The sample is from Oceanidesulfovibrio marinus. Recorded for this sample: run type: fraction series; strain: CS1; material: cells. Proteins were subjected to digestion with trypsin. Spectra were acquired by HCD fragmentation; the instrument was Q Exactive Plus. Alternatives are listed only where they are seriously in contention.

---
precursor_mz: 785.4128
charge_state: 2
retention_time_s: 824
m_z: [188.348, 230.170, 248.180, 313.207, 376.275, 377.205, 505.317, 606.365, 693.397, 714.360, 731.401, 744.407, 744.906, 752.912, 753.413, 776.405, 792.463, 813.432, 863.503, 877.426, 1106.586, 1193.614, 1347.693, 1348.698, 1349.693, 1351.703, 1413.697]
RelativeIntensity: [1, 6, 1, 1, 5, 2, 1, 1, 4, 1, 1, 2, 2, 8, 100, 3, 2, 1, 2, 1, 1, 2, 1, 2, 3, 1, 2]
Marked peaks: y1 +K[TMT6plex] at 376.275, y2 +E at 505.317, y3 +T at 606.365, y4 +S at 693.397, y5 +V at 792.463, y6 +A at 863.503, y8 +NE at 1106.586, y9 +S at 1193.614, b1 +[TMT6plex]-M[Oxidation] at 377.205, b6 at 877.426, b5-64 at 714.360, b6-64 at 813.432, prec-64(2+) at 753.413, prec-18(2+) at 776.405, intact tag at 230.170
Best candidate: [TMT6plex]-M[Oxidation]SNEAVSTEK[TMT6plex] - 0.90
Error: -0.7 ppm; Explained intensity: 83%; Bond coverage: 8 of 9; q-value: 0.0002; Protein's organism: Oceanidesulfovibrio marinus; Observed mass: 1568.811 Da; Residues the ladder does not order: N3-E4